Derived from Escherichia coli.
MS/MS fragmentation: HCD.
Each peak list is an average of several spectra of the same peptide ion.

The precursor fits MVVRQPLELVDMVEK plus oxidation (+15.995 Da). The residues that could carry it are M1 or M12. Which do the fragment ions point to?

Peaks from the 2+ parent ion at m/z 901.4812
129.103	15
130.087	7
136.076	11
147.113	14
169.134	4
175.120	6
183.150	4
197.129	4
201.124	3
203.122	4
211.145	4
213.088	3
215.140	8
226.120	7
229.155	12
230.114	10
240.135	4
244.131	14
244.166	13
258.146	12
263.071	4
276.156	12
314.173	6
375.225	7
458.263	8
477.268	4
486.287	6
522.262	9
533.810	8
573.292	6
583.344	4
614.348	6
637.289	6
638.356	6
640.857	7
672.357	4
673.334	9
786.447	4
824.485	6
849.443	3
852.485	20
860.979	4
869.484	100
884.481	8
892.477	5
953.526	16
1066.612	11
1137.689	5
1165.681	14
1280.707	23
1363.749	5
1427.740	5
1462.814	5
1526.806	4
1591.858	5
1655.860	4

M12 accounts for b8 at 953.526, b10 at 1165.681 and b11 at 1280.707, which M1 cannot do. The site is M12, that is, MVVRQPLELVDM(+15.99)VEK.

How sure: almost certain, 99%
Fragment assignments: 147.11 (y1 +K); 276.16 (y2 +E); 375.23 (y3 +V); 522.26 (y4 +M(+15.99)); 637.29 (y5 +D); 849.44 (y7 +LV); 486.29 (b4); 614.35 (b5 +Q); 824.49 (b7 +PL); 953.53 (b8 +E); 477.27 (b8^2); 1066.61 (b9 +L); 533.81 (b9^2); 1165.68 (b10 +V); 583.34 (b10^2); 1280.71 (b11 +D); 640.86 (b11^2); 1427.74 (b12 +M(+15.99)); 1526.81 (b13 +V); 1655.86 (b14 +E); 129.10 (y1-H2O); 130.09 (y1-NH3); 258.15 (y2-H2O); 458.26 (y4-CH4SO); 573.29 (y5-CH4SO); 672.36 (y6-CH4SO); 1363.75 (b12-CH4SO); 1462.81 (b13-CH4SO); 1591.86 (b14-CH4SO); 203.12 (a2); 1137.69 (a10); 869.48 (p-CH4SO^2); 892.48 (p-H2O^2)